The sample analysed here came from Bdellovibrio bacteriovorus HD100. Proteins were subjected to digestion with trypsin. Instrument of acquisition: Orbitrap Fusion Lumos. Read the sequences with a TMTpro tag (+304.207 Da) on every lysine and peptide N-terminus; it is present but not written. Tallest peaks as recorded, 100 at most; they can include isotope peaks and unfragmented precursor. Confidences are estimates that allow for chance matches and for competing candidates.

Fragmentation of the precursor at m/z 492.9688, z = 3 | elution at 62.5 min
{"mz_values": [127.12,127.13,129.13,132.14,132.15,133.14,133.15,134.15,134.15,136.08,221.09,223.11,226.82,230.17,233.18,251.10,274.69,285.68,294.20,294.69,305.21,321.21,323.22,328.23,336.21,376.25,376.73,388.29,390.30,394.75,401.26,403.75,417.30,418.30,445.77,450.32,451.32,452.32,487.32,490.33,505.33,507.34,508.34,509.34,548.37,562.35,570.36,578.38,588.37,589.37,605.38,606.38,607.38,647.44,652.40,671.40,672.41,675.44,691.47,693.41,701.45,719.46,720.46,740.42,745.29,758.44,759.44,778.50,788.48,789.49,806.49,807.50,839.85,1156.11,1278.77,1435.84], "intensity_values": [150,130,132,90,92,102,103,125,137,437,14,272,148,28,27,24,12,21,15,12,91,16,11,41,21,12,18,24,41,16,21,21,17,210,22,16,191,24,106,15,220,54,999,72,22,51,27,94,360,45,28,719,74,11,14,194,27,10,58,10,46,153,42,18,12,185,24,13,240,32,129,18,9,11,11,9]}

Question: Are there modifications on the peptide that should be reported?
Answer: No, none to report.

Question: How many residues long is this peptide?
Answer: It contains 8 residues.

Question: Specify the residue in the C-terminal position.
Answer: Lysine, symbol K.

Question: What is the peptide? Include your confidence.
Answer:
1. LSTISYGK, 0.99

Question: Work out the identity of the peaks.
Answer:
127.12	reporter
127.13	reporter
129.13	reporter
132.14	reporter
132.15	reporter
133.14	reporter
133.15	reporter
134.15	reporter
134.15	reporter
136.08	Imm-Y
221.09	int(YG)
223.11	int(SY-28)
251.10	int(SY)
305.21	whole tag
336.21	y3^2
390.30	a1
418.30	b1
451.32	y1
452.32	y1 13C
487.32	b2-18
490.33	y2-18
505.33	b2
508.34	y2
509.34	y2 13C
578.38	a3
588.37	b3-18
589.37	b3-18 13C
606.38	b3
607.38	b3 13C
671.40	y3
672.41	y3 13C
691.47	a4
701.45	b4-18
719.46	b4
720.46	b4 13C
740.42	y4-18
758.44	y4
759.44	y4 13C
778.50	a5
788.48	b5-18
789.49	b5-18 13C
806.49	b5
807.50	b5 13C

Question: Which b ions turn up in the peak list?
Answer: b1, b2, b3, b4 and b5.

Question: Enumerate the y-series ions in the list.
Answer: y1, y2, y3 and y4.

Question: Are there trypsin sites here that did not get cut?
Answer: Zero.

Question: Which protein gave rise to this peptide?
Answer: Peptidoglycan-associated lipoprotein (pal, Q6MQ51), residues 136 to 143.